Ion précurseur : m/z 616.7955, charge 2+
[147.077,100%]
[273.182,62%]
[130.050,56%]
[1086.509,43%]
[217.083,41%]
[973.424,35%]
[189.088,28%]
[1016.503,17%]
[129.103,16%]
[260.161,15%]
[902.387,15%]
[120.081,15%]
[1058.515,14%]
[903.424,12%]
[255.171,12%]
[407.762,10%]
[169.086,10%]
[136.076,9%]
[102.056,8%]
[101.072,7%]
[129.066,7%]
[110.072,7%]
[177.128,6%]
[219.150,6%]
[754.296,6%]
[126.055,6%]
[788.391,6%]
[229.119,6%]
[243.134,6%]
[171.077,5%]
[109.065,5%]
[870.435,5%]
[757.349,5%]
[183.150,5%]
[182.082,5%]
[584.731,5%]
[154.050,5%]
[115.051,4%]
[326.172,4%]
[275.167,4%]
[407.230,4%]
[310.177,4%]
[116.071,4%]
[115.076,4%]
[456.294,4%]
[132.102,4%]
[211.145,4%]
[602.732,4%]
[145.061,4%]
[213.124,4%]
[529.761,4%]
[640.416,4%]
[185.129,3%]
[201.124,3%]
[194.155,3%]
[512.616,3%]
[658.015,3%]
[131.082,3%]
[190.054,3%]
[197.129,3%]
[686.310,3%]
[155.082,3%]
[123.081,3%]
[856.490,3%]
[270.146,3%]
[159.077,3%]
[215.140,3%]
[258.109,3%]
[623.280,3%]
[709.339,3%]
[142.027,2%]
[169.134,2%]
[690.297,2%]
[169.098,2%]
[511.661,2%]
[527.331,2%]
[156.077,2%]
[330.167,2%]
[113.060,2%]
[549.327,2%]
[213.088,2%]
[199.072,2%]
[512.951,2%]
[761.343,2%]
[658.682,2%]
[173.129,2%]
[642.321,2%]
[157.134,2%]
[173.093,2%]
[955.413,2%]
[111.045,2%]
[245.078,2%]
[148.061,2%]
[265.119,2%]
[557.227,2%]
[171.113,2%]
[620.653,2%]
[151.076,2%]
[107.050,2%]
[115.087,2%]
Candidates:
1. SELDDRADALQ, probability 0.99
Modifications: none
Explained intensity: 54%
Residues the ladder does not order: S1-E2, D5-D8
Peak identities: 147.077 is y1 +Q, 260.161 is y2 +L, 788.391 is y7, 903.424 is y8 +D, 1016.503 is y9 +L, 217.083 is b2 +SE, 330.167 is b3 +L, 902.387 is b8, 973.424 is b9 +A, 1086.509 is b10 +L, 129.066 is y1-H2O, 130.050 is y1-NH3, 243.134 is y2-NH3, 199.072 is b2-H2O, 955.413 is b9-H2O, 189.088 is a2, 1058.515 is a10, 157.134 is internal-AL-CO, 185.129 is internal-AL, 201.124 is internal-LD-CO, 229.119 is internal-LD, 258.109 is internal-ADA, 101.072 is imm. Q, 102.056 is imm. E

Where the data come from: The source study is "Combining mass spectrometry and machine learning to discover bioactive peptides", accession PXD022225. Species: Mus musculus. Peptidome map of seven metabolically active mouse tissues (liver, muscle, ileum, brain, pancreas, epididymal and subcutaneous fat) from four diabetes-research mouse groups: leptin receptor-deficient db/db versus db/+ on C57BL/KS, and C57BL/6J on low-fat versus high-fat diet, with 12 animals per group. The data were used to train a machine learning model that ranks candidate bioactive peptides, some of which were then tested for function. Recorded for this sample: material: brain; strain: C57BL/KS; genotype: Lepr db/+; health: lean control; time: age 15 weeks. The peptides were analyzed without enzymatic digestion. Fragmentation method: HCD.